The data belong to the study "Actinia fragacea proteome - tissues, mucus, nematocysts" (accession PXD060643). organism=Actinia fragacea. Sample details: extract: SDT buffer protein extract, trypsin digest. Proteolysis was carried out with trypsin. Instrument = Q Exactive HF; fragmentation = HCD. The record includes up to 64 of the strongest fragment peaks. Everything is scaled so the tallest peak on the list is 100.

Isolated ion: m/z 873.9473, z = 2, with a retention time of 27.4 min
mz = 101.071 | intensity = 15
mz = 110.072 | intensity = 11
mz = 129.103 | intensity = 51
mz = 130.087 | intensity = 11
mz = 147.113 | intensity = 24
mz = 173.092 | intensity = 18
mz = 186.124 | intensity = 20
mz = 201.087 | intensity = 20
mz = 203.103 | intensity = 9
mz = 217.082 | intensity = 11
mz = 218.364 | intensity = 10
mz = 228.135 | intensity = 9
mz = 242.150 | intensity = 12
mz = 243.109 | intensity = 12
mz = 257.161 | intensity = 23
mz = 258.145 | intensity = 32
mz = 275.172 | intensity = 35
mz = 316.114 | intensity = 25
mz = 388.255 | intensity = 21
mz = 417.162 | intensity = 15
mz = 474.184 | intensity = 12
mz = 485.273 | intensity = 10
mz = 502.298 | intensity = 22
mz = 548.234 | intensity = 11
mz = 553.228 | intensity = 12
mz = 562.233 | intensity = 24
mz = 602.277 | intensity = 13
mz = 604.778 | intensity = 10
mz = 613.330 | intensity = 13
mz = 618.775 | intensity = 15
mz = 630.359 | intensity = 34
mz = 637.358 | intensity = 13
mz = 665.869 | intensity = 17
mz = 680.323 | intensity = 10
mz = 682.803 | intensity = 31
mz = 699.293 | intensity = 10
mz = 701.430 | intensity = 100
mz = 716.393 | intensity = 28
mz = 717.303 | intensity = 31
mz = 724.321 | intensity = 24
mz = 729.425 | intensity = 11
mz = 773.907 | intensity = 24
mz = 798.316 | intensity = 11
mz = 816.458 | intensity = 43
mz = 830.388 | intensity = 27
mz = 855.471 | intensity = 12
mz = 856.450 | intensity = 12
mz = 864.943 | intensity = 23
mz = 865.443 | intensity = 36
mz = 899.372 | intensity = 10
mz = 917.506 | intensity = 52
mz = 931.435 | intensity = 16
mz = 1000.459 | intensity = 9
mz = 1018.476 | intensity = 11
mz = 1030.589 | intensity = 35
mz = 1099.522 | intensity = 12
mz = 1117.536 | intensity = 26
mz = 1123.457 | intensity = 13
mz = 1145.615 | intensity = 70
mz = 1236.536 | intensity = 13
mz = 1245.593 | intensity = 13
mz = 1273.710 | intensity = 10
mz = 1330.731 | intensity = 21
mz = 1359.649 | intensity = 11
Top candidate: AEDTGKDLTSVQNLQK
Conf.: very strong
Molecular formula: C72H123N21O29
Error: +0.3 ppm
Intensity explained: 76%
Backbone bonds with an ion: 14 of 15
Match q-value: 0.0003
Protein match: Spectrin alpha chain, non-erythrocytic 1-like (LOC116308157, A0A6P8J9G7)
Protein positions: 706-721
Observed mass: 1745.880 Da
Order not fixed by the main ion series: A1-E2
Marked peaks: imm Q at 101.071; y1-18 at 129.103; y1-17 at 130.087; y1 at 147.113; a2 at 173.092; int GK at 186.124; b2 at 201.087; int DT at 217.082; int VQ at 228.135; int LQ at 242.150; int QN at 243.109; y2-18 at 257.161; y2-17 at 258.145; y2 at 275.172; b3 at 316.114; y3 at 388.255; b4 at 417.162; b5 at 474.184; y4-17 at 485.273; y4 at 502.298; b6 at 602.277; y5-17 at 613.330; y5 at 630.359; y11(2+) at 637.358; y12(2+) at 665.869; b13(2+) at 680.323; b7-18 at 699.293; y13(2+) at 716.393; b7 at 717.303; y6 at 729.425; y14(2+) at 773.907; y7 at 816.458; b8 at 830.388; precursor-18(2+) at 864.943; precursor-18(2+) M+1 at 865.443; y8 at 917.506; b9 at 931.435; b10-18 at 1000.459; b10 at 1018.476; y9 at 1030.589; b11-18 at 1099.522; b11 at 1117.536; y10 at 1145.615; b12 at 1245.593; y11 at 1273.710; y12 at 1330.731; b13 at 1359.649